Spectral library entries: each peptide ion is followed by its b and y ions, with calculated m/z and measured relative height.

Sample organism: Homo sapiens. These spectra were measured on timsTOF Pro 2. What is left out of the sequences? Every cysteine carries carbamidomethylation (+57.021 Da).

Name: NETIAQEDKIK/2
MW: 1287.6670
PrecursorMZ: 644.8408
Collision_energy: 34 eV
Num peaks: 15
244.093 66 b2
345.140 48 b3
388.292 68 y3
458.225 44 b4
503.319 31 y4
529.262 58 b5
632.361 39 y5
760.420 64 y6
831.457 100 y7
901.390 43 b8
944.541 65 y8
1029.485 5 b9
1045.589 53 y9
1142.569 34 b10
1174.631 31 y10

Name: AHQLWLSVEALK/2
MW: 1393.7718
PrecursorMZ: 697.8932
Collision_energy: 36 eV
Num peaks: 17
209.103 41 b2
260.197 41 y2
331.234 39 y3
337.162 78 b3
450.246 34 b4
460.277 41 y4
559.345 35 y5
636.325 49 b5
646.377 100 y6
749.409 28 b6
759.461 14 y7
836.441 33 b7
945.540 63 y8
1058.625 41 y9
1064.552 18 b9
1135.589 27 b10
1186.683 29 y10

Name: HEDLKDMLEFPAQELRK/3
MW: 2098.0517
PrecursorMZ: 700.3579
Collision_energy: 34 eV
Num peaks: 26
421.248 65 y7++
491.737 53 b8++
494.782 81 y8++
495.220 15 b4
545.341 62 y4
556.258 90 b9++
623.315 33 b5
629.792 60 b10++
673.399 88 y5
678.319 75 b11++
681.366 39 y11++
713.837 75 b12++
738.342 37 b6
744.436 43 y6
802.927 67 y13++
841.489 100 y7
842.388 61 b14++
869.382 47 b7
916.982 36 y15++
981.504 47 y16++
982.466 59 b8
988.557 27 y8
1111.509 43 b9
1117.600 47 y9
1230.684 17 y10
1258.577 51 b10